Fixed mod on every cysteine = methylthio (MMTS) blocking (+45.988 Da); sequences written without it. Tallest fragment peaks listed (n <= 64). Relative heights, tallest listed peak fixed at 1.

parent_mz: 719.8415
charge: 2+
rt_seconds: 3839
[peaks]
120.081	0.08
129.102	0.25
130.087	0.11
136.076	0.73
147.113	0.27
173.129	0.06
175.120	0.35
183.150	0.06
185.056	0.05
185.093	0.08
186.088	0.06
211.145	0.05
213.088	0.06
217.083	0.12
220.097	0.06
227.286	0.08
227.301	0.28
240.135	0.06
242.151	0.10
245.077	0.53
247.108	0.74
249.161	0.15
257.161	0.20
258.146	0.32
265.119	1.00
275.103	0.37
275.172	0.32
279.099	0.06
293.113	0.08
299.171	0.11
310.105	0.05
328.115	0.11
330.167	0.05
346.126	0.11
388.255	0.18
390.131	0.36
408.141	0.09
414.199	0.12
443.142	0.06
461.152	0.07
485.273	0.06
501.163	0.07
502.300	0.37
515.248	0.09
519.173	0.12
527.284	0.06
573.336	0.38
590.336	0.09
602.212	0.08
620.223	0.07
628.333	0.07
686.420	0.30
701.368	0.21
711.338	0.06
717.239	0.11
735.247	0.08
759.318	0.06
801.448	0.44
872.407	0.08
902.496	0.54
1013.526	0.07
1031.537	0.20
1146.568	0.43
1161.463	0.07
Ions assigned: 129.102 is y1-H2O, 130.087 is y1-NH3, 136.076 is Imm-Y, 147.113 is y1, 186.088 is int. AN, 217.083 is int. TD, 242.151 is int. IQ, 245.077 is int. DE, 257.161 is y2-H2O, 258.146 is y2-NH3, 265.119 is a2, 275.103 is b2-H2O, 275.172 is y2, 279.099 is int. YD, 293.113 is b2, 299.171 is int. LAN, 328.115 is int. DET-H2O, 330.167 is int. TDL, 346.126 is int. DET, 388.255 is y3, 390.131 is b3-H2O, 408.141 is b3, 414.199 is int. DLAN, 461.152 is int. DETD, 485.273 is y4-NH3, 502.300 is y4, 519.173 is b4-H2O, 573.336 is y5, 620.223 is b5-H2O, 686.420 is y6, 735.247 is b6-H2O, 801.448 is y7, 902.496 is y8, 1013.526 is y9-H2O, 1031.537 is y9, 1146.568 is y10
Likeliest peptide: EYDETDLANIQK (confident, 99%)
Elemental formula: C61H95N15O25
Calculated mass: 1437.6624 Da
Explained intensity: 73%
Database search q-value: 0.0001
Source protein: F9L1.21 protein (At1g15270, Q9XI42)
Position in protein: 21-32
Protein's organism: Arabidopsis thaliana
Residues whose order the peaks leave open: E1-Y2

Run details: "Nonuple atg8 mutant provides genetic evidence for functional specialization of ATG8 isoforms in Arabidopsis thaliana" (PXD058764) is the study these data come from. Species sampled: Arabidopsis thaliana. The sample: strain: Col-0; material: seedlings, 7-day-old; extract: streptavidin pull-down of biotinylated proteins, on-bead trypsin digest. Peptides were produced with trypsin as the protease. The fragmentation method was HCD, and the measurements were made on Orbitrap Exploris 480.